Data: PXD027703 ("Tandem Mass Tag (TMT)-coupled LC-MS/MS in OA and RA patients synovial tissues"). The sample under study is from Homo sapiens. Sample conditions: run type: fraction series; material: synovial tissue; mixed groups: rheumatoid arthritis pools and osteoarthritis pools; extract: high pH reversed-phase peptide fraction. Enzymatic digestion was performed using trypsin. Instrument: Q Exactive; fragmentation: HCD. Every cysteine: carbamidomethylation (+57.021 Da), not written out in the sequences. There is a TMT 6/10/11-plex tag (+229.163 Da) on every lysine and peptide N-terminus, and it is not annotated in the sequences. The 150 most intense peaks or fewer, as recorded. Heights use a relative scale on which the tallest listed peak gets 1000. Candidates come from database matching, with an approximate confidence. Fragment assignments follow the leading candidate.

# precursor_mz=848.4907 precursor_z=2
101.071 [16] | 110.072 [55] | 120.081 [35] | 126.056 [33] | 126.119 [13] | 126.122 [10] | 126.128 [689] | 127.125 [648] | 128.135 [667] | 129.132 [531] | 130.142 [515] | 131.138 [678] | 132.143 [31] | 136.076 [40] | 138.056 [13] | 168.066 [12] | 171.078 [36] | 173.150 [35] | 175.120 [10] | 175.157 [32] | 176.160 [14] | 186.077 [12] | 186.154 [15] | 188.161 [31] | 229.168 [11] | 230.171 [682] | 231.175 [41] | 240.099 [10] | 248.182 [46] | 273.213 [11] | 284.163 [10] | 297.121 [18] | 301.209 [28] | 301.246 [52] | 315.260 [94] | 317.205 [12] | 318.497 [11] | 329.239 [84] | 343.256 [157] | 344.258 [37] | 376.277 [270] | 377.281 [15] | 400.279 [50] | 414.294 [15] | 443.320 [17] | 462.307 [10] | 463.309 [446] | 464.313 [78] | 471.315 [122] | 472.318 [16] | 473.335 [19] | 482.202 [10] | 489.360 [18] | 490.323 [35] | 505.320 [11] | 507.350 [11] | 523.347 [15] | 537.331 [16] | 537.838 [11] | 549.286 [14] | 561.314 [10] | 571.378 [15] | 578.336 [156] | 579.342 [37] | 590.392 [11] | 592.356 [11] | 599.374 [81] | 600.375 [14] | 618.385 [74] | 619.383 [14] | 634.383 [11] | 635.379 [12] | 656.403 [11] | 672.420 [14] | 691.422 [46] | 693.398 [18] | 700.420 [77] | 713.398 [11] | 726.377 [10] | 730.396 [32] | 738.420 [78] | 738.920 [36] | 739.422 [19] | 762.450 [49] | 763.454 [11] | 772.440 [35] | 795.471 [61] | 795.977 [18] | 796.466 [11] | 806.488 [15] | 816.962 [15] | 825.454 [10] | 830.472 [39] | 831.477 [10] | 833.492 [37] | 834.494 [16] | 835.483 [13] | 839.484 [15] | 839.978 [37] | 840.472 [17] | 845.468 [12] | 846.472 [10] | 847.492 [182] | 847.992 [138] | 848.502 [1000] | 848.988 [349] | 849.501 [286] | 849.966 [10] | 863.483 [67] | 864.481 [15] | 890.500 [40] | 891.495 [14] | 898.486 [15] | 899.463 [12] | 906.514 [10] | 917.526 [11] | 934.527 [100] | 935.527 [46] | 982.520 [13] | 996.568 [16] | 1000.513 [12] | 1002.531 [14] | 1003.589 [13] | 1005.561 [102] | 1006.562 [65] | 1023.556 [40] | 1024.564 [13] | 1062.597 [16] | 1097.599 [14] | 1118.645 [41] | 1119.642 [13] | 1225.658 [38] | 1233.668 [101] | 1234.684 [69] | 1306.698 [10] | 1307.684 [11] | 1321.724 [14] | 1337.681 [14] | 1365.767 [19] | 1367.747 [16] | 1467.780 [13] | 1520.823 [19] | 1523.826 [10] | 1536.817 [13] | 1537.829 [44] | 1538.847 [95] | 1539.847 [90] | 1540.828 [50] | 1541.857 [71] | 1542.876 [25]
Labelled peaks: tag reporter (126.128); intact tag (230.171); tag reporter (131.138); tag reporter (128.135); tag reporter (127.125); tag reporter (129.132); tag reporter (130.142); y2 (463.309); y1 (376.277); b1 (343.256); y3 (578.336); b2 (471.315); b7 (1005.561); b9 (1233.668); b6 (934.527); a1 (315.260); b3 (599.374); y2 iso1 (464.313); b4 (700.420); b5 (863.483); b7 iso1 (1006.562); y5 (762.450); y4 (691.422); b6 iso1 (935.527); intact tag iso1 (231.175); b8 (1118.645); immonium Y (136.076); y9 (1225.658); y3 iso1 (579.342); b1 iso1 (344.258); y6 (833.492); p-NH3²⁺ (839.978); tag reporter iso1 (132.143); a2 (443.320); p-NH3²⁺ iso1 (840.472); y6 iso1 (834.494); b2 iso1 (472.318); immonium Q (101.071); y7 (996.568); b5 iso1 (864.481); a3 (571.378); p-H2O²⁺ (839.484); y1 iso1 (377.281); b3 iso1 (600.375); y8 (1097.599); tag reporter (126.119); b8 iso1 (1119.642); b5-H2O (845.468); y5 iso1 (763.454); tag reporter (126.122); y3-NH3 (561.314); b5-H2O iso1 (846.472)
Best hit: LQQTYAALN[Deamidated]SK, 0.99
Elemental formula: C70[13C]8H128N16[15N]2O23
Monoisotopic mass: 1694.9609 Da
Share of listed intensity explained: 63%
Observed mass: 1694.967 Da
Order not shown by the fragments: none